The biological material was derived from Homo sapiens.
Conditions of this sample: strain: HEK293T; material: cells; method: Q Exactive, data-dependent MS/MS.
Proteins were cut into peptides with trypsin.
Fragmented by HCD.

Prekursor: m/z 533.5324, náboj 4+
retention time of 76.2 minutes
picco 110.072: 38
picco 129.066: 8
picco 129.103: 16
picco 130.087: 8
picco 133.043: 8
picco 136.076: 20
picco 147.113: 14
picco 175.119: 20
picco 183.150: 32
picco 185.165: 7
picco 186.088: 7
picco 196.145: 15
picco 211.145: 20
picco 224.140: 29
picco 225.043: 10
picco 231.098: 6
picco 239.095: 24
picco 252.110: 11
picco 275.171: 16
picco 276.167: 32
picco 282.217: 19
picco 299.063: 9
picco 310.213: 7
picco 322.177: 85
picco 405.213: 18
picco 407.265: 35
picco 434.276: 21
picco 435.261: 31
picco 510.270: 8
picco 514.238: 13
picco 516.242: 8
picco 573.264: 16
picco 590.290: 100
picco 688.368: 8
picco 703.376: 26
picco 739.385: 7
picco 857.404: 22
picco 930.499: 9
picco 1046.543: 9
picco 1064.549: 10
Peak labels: y1 +R at 175.119; y2 +T at 276.167; y3 +E at 405.213; y5 +GQ at 590.290; y6 +L at 703.376; y8 +NL at 930.499; b9 at 1064.549; y4-NH3 at 516.242; y5-NH3 at 573.264; b4-H2O at 510.270; b9-H2O at 1046.543; a2 at 231.098; imm H at 110.072
First choice: EELRQTVAHHNLLGQETR
Chance of being right: 90%
Not ruled out: -
Bond coverage: 7 of 17
From protein: Cytoplasmic dynein 2 intermediate chain 1 (DYNC2I1, Q8WVS4)
Residues: 132-149
Protein's organism: Homo sapiens
Order not shown by the fragments: E1-H9, N11-L12, G14-Q15